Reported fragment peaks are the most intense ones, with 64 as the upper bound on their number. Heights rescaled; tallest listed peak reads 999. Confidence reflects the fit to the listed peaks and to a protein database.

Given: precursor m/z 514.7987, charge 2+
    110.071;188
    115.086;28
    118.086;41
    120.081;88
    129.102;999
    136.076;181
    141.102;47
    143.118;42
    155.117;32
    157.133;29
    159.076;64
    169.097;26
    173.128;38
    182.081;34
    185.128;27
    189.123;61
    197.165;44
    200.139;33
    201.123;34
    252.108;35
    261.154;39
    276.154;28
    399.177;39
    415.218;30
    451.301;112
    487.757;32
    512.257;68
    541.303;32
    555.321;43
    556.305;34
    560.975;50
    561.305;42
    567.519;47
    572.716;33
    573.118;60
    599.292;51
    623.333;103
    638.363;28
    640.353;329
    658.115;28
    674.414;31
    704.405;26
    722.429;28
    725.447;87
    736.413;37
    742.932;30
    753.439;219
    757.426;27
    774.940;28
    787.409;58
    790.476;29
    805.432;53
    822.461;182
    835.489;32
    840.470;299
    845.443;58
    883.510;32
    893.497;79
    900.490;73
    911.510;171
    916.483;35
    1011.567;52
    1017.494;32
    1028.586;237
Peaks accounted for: y1 118.086; y2 189.123; y3 276.154; y7 787.409; y8 900.490; b5 640.353; b6 753.439; b7 840.470; b8 911.510; b5-NH3 623.333; b6-NH3 736.413; b7-H2O 822.461; b8-H2O 893.497; a6 725.447; a8 883.510; prec 1028.586; int. FNH 399.177; int. LFNH 512.257; H immonium 110.071; F immonium 120.081
Assignment: KLFNHLSAV (0.99)
Elemental formula: C48H77N13O12
Precursor error: +1.3 ppm
Explained intensity: 46%
Bond coverage: 6 of 8
Source protein: Adenylyl cyclase-associated protein 1 (CAP1, Q01518)
Neutral mass: 1027.583 Da

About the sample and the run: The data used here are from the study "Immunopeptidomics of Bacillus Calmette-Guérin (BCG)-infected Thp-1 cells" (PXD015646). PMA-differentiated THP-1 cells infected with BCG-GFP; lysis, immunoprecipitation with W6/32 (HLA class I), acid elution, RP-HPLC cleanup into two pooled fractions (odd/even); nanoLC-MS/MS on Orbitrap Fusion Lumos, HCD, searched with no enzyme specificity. Experimental condition: organism: Homo sapiens infected with Mycobacterium bovis BCG; strain: THP-1; material: macrophage-like cells (PMA-differentiated); treatment: infection with BCG-GFP; extract: HLA class I-bound peptides (W6/32 immunoprecipitation); fraction: pooled even HPLC fractions. No digest: the peptides were measured without adding a protease. Spectra were acquired on Orbitrap Fusion Lumos.